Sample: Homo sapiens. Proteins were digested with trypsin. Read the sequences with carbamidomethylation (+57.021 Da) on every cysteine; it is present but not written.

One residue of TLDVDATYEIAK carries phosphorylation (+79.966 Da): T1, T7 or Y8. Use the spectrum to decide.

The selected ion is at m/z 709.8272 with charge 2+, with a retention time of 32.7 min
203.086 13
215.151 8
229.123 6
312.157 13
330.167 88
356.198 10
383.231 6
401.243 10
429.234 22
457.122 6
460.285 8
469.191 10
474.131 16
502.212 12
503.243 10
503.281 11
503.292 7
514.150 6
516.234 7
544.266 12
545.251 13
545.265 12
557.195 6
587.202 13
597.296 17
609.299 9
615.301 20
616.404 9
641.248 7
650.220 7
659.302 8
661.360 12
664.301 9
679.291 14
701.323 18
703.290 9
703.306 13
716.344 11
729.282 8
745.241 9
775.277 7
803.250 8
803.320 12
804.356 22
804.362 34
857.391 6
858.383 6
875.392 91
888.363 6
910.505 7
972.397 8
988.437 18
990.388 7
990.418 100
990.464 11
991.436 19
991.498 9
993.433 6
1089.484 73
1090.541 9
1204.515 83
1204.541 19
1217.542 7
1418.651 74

It is on Y8, making the peptide TLDVDATY[+79.9663]EIAK. The assignment to Y8 agrees with y5 at 703.306 and b7 at 716.344, while the assignment to T7 does not. The signal assigned to b3 at 330.167, y7 at 875.392 and y8 at 990.418 is compatible with Y8 and not with T1.

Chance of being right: 99%
Peak labels: 703.306: y5, 804.356: y6, 875.392: y7, 990.418: y8, 1089.484: y9, 545.251: y9++, 1204.515: y10, 659.302: y11++, 330.167: b3, 429.234: b4, 544.266: b5, 615.301: b6, 716.344: b7, 857.391: y7-H2O, 312.157: b3-H2O, 401.243: a4, 1418.651: parent, 474.131: int(TY[+79.9663]E)